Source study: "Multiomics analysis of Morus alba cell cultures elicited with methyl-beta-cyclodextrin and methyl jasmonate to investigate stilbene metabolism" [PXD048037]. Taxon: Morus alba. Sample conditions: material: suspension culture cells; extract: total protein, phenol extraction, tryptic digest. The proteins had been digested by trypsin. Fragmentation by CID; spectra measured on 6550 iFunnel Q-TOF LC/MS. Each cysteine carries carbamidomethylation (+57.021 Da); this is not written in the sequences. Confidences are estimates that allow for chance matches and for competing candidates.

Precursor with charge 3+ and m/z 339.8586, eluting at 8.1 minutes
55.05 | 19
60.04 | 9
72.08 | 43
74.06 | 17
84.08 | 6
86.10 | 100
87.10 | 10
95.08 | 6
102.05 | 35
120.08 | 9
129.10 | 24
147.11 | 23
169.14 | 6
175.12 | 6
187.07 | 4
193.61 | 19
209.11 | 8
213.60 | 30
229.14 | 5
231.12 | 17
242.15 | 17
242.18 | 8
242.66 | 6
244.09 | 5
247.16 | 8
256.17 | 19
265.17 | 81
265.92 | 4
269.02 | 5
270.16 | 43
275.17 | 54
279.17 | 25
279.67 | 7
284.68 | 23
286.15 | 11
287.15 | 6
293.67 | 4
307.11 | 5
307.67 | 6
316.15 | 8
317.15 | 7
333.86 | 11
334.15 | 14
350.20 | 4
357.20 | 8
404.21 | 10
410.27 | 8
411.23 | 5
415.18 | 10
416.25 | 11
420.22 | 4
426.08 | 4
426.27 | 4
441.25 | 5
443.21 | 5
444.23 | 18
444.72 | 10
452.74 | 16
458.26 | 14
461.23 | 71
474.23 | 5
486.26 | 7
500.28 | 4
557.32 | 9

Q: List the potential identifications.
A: LKESVGEGAK [secure, 98%]

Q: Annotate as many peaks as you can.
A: 60.04 imm S, 72.08 imm V, 74.06 y1++, 84.08 imm K-NH3, 86.10 imm L/I, 129.10 y1-H2O, 147.11 y1, 187.07 internal GE, 193.61 y4-H2O++, 231.12 y5++, 242.18 b2, 244.09 internal GEG, 270.16 b5-H2O++, 275.17 y3, 279.17 b5++, 307.67 b6++, 333.86 parent-H2O+++, 404.21 y4, 444.23 y9-NH3++, 452.74 y9++, 458.26 b4, 461.23 y5

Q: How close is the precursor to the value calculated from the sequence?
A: Error +3.7 ppm vs. calculated m/z 339.8574.

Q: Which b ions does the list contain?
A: b2, b4, b5 and b6.

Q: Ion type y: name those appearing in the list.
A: y1, y3, y4, y5 and y9.